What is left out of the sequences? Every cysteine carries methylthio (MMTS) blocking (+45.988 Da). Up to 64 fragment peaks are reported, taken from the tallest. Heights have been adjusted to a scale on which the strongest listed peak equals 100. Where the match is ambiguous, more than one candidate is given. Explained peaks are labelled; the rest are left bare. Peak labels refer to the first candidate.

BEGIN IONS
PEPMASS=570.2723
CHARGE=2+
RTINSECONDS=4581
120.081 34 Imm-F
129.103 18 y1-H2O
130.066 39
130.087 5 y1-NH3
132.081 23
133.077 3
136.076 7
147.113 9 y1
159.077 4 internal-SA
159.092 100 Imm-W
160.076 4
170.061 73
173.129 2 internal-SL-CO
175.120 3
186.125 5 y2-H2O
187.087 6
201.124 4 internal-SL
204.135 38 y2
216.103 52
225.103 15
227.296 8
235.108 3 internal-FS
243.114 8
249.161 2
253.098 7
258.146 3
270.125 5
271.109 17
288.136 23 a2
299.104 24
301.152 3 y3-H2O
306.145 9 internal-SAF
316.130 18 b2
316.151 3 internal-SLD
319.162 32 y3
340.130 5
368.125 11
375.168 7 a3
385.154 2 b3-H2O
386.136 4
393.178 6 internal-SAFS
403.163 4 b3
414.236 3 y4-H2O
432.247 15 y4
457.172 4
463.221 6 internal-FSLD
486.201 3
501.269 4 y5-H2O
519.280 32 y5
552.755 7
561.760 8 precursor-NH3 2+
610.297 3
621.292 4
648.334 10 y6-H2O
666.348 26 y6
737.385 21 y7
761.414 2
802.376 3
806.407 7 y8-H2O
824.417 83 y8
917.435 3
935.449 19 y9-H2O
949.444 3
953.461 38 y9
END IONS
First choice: WESAFSLDGK
Confidence: 99%
Next best: nothing close
Calculated monoisotopic mass: 1138.5295 Da; Intensity explained: 63%; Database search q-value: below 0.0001; Observed mass: 1138.530 Da; Order not shown by the fragments: none

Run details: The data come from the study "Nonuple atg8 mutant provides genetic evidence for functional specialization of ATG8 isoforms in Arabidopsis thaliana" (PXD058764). Species of origin: Arabidopsis thaliana. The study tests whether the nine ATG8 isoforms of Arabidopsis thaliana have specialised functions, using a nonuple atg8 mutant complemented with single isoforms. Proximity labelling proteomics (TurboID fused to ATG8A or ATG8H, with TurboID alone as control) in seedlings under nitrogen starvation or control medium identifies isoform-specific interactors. The sample: strain: Col-0; material: seedlings, 7-day-old; extract: streptavidin pull-down of biotinylated proteins, on-bead trypsin digest. Protease used: trypsin. MS2 spectra: HCD, acquired on Orbitrap Exploris 480.